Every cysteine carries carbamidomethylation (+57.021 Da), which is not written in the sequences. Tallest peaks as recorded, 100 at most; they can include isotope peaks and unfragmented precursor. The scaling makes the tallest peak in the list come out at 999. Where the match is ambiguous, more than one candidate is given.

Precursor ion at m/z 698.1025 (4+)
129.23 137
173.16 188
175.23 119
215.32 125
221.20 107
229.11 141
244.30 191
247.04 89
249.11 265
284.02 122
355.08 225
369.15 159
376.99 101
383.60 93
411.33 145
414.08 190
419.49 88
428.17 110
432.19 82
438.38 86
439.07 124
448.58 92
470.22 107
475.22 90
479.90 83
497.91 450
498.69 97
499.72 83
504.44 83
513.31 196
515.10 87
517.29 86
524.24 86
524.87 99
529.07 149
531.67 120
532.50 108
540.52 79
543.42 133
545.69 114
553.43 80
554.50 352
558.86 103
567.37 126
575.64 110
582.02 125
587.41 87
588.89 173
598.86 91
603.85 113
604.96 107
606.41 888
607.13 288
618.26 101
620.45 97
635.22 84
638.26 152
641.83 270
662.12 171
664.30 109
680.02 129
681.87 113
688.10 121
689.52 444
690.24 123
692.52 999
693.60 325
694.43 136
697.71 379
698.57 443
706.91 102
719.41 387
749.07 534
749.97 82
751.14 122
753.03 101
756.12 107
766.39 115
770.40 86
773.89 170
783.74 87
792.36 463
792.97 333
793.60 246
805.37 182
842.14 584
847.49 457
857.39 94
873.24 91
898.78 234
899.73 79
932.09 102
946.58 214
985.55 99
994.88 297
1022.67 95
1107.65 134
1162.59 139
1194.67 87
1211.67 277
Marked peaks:
692.52 → y12++
606.41 → y10++
842.14 → y15++
749.07 → y13++
792.36 → y14++
847.49 → b7-H2O+
497.91 → b8++
554.50 → b9++
1211.67 → y10+
249.11 → b2+
898.78 → y16++
638.26 → b5+
1107.65 → b9+
175.23 → y1+
766.39 → b6+
221.20 → a2+ or y3++
985.55 → y8+
857.39 → y7+
524.24 → b4+
770.40 → y6+
Best hit: (-17.03)-QHQFNKVELVSITAPEKSAEEHER
Certainty: very high, 99%
Modified residues: cyclisation to pyroglutamate on the N-terminus; Formula: C121H189N35O41; Mass error: +1.0 ppm; Explained intensity: 36%; Bond coverage: 14 of 23; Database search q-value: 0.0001; Neutral mass: 2788.381 Da

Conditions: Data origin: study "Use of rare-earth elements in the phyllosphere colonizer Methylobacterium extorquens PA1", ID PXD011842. The sample was obtained from Methylorubrum extorquens PA1. Conditions of this sample: strain: PA1; material: bacterial cells. The protein sample was treated with trypsin for digestion. Instrument and fragmentation method: Orbitrap Fusion, HCD. Fragments were measured at unit resolution, so match them within 0.5 m/z.